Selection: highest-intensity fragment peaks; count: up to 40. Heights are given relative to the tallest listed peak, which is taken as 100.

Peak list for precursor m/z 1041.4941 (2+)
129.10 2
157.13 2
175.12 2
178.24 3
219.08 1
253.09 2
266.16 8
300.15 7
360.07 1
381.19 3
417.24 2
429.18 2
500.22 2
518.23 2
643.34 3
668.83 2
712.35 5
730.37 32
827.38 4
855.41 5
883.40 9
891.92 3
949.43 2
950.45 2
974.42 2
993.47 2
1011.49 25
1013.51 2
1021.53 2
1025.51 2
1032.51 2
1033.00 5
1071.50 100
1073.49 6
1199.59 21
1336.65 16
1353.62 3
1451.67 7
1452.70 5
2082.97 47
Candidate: AIDMSIDHKPEDSPELER (99%)
Formula: C87H140N24O33S
Calculated monoisotopic mass: 2080.9735 Da
Precursor mass error: +0.1 ppm
Backbone bonds with an ion: 11 of 17
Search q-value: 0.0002
Protein match: protein-serine/threonine phosphatase (LOC113505975, A0A7E5WWV2)
Protein's organism: Trichoplusia ni
Neutral mass: 2080.974 Da
Order not shown by the fragments: A1-I2, M4-S5, P10-D12, P14-E15, L16-E17
Assignments: 157.13 -> a2, 175.12 -> y1, 219.08 -> internal MS, 253.09 -> internal DH, 266.16 -> internal HK, 300.15 -> b3, 381.19 -> internal DHK, 417.24 -> y3, 500.22 -> b5-H2O, 518.23 -> b5, 643.34 -> y5, 668.83 -> y11 2+, 712.35 -> y6-H2O, 730.37 -> y6, 827.38 -> y7-H2O, 855.41 -> a8, 883.40 -> b8, 891.92 -> y15 2+, 949.43 -> y16 2+, 993.47 -> b9-H2O, 1011.49 -> b9, 1071.50 -> y9, 1199.59 -> y10, 1336.65 -> y11, 1451.67 -> y12

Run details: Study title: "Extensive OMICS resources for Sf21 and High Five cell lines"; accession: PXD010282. The study's record names Spodoptera frugiperda and Trichoplusia ni. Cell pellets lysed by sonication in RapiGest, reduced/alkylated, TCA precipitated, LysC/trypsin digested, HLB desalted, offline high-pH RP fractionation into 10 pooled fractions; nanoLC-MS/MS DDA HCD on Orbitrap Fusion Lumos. Recorded for this sample: strain: High Five; material: cells; extract: tryptic peptides, high pH reversed-phase prefractionated; method: MaxQuant Andromeda peak list, HCD FTMS. The proteins had been digested by trypsin. Fragments with a clear isotope pattern were recalculated as singly charged ions.